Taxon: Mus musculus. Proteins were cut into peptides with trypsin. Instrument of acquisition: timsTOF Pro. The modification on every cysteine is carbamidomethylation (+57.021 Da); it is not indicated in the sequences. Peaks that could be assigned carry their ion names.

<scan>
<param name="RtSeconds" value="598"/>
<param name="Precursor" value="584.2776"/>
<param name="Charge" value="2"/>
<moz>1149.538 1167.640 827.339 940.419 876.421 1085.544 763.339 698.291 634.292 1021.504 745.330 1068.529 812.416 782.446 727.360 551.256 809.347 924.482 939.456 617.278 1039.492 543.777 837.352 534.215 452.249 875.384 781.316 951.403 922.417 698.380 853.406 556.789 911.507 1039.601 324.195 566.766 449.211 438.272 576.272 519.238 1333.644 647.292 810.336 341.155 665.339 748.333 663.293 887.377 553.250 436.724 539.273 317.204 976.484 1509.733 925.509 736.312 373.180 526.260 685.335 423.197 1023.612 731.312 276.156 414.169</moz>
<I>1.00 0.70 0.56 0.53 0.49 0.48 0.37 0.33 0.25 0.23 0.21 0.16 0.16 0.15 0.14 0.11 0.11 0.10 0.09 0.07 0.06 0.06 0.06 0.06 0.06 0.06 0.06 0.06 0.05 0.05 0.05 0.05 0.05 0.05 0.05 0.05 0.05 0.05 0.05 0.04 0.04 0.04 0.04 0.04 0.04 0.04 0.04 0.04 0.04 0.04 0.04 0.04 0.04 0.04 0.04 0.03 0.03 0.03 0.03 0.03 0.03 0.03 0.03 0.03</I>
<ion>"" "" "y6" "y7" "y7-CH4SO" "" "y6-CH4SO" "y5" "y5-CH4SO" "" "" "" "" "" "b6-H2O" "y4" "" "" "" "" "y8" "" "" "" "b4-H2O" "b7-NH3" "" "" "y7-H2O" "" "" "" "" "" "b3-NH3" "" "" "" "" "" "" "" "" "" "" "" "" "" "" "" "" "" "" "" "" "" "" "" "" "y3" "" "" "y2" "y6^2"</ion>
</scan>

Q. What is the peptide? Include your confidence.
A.
1. QVLEM(ox)QM(ox)EK [very strong, 99%]

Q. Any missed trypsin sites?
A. No, none.

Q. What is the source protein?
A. Mitotic spindle assembly checkpoint protein MAD1 (Mad1l1, Q9WTX8), residues 520 to 528.

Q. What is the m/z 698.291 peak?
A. That's y5 at m/z 698.291, in other words the last 5 residues (MQMEK), charge 1+.